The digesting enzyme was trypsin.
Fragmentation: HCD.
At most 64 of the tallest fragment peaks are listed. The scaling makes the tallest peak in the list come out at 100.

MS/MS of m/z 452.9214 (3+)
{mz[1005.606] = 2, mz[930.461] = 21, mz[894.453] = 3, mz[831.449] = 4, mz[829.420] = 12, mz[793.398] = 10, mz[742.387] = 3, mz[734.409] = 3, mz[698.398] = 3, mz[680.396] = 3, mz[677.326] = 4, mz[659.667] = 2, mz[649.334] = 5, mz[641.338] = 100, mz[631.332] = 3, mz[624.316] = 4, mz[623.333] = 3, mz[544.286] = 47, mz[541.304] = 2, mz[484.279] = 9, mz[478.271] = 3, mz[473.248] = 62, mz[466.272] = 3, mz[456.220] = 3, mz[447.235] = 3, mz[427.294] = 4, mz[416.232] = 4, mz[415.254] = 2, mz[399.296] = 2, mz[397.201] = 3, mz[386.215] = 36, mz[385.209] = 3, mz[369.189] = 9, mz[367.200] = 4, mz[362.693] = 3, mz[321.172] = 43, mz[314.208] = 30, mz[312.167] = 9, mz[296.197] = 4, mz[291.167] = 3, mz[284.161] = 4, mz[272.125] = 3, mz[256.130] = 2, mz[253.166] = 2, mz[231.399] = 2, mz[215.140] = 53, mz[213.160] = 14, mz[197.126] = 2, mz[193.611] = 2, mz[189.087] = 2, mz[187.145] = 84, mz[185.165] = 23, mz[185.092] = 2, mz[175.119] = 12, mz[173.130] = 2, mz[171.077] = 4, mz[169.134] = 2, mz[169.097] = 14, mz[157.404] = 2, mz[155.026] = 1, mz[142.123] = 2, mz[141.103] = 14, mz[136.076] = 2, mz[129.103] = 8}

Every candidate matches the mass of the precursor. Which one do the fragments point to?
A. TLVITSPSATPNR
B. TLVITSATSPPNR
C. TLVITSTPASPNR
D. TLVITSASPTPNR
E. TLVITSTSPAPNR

C
b and y ions matched in the spectrum: 9 for A, 9 for B, 13 for C, 9 for D and 11 for E.

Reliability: 99%
Annotated peaks:
175.12: y1 +R
386.22: y3 +PN
193.61: y3 2+
473.25: y4 +S
544.29: y5 +A
641.34: y6 +P
321.17: y6 2+
742.39: y7 +T
829.42: y8 +S
930.46: y9 +T
215.14: b2 +TL
314.21: b3 +V
427.29: b4 +I
369.19: y3-NH3
456.22: y4-NH3
623.33: y6-H2O
624.32: y6-NH3
312.17: y6-H2O 2+
362.69: y7-H2O 2+
296.20: b3-H2O
187.15: a2
399.30: a4
141.10: int(PA-CO)
169.10: int(PA)
171.08: int(TS-H2O)
185.09: int(SP)
185.17: int(LV-CO)
189.09: int(TS)
213.16: int(LV)
256.13: int(PAS)